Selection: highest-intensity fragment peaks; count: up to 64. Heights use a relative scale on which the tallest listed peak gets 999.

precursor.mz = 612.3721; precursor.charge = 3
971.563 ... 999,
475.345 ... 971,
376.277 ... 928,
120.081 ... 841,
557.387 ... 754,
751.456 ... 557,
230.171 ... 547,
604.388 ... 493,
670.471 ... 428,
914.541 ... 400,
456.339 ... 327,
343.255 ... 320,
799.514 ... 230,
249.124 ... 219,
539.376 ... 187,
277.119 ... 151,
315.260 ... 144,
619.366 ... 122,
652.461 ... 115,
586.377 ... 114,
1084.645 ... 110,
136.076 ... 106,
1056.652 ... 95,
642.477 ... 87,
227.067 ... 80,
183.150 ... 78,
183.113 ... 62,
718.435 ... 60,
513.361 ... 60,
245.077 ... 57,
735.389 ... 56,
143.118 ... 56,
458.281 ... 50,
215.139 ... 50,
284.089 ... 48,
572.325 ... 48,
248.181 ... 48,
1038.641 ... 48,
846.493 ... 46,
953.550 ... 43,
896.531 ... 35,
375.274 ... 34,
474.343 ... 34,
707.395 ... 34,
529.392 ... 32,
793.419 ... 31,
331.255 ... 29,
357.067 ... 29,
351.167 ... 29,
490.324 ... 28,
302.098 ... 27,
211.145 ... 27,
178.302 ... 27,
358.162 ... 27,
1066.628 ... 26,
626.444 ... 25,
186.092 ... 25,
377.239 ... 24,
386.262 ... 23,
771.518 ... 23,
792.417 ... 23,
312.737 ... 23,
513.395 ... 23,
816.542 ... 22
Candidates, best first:
1. [+229.1629]-ILTIEDGIFEVK[+229.1629] - 0.99
Modifications: a TMT 6/10/11-plex tag on the N-terminus and a TMT 6/10/11-plex tag on K12
Calculated monoisotopic mass: 1834.0857 Da
Mass error: +4.7 ppm
Matched intensity: 88%
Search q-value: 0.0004
Observed mass: 1834.094 Da
Ions assigned: 376.277 -> y1 | 475.345 -> y2 | 604.388 -> y3 | 751.456 -> y4 | 343.255 -> b1 | 456.339 -> b2 | 557.387 -> b3 | 670.471 -> b4 | 799.514 -> b5 | 914.541 -> b6 | 971.563 -> b7 | 1084.645 -> b8 | 586.377 -> y3-H2O | 539.376 -> b3-H2O | 652.461 -> b4-H2O | 896.531 -> b6-H2O | 953.550 -> b7-H2O | 1066.628 -> b8-H2O | 315.260 -> a1 | 529.392 -> a3 | 642.477 -> a4 | 771.518 -> a5 | 1056.652 -> a8 | 215.139 -> internal-LT | 227.067 -> internal-ED-H2O | 245.077 -> internal-ED | 249.124 -> internal-FE-CO | 277.119 -> internal-FE | 284.089 -> internal-EDG-H2O | 302.098 -> internal-EDG | 358.162 -> internal-IED | 120.081 -> imm F | 230.171 -> cleaved tag

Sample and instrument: Sample origin: Mus musculus. Sample details: material: spinal cord, Triton X-100 insoluble fraction; extract: 0.5% Triton X-100 insoluble fraction. Digestion enzyme: trypsin. Instrument of acquisition: Orbitrap Fusion Lumos.